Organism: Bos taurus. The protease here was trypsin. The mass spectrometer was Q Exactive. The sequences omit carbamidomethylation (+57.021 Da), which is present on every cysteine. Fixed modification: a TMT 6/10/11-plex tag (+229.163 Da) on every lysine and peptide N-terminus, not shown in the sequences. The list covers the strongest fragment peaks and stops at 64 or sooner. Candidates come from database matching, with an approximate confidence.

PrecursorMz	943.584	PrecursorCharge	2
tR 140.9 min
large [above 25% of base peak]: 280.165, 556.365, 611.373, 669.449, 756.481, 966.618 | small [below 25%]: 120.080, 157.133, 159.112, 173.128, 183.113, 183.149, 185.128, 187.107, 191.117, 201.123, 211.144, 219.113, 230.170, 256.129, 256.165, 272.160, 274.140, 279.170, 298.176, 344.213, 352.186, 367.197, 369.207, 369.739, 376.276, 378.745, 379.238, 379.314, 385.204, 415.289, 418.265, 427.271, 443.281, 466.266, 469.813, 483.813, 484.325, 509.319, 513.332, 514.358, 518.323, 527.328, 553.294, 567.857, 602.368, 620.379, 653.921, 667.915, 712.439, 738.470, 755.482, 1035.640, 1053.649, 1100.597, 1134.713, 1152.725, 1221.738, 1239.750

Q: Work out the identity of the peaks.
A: 279.170: y2, 344.213: b1, 443.281: b2, 556.365: b3, 669.449: b4, 756.481: b5, 966.618: b7, 1053.649: b8, 1152.725: b9, 1239.750: b10, 738.470: b5-H2O, 1035.640: b8-H2O, 1134.713: b9-H2O, 1221.738: b10-H2O, 415.289: a2, 157.133: int IA-CO, 159.112: int SV-CO, 173.128: int LS-CO, 183.113: int LS-H2O, 183.149: int PL-CO, 185.128: int IA, 187.107: int SV, 191.117: int AF-CO, 201.123: int LS, 211.144: int PL, 219.113: int AF, 256.129: int SVS-H2O, 256.165: int ALA, 272.160: int SIA, 274.140: int SVS, 280.165: int LSP-H2O, 298.176: int LSP, 120.080: immonium F, 230.170: tag ion

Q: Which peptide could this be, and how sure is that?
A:
  NVILSPLSVSIALAFL (confident)

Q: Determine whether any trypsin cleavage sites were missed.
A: None.

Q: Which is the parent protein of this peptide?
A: Serpin A3-1 (SERPINA3-1, Q9TTE1), residues 66 to 81; the same sequence is also encoded elsewhere (other genes: 2).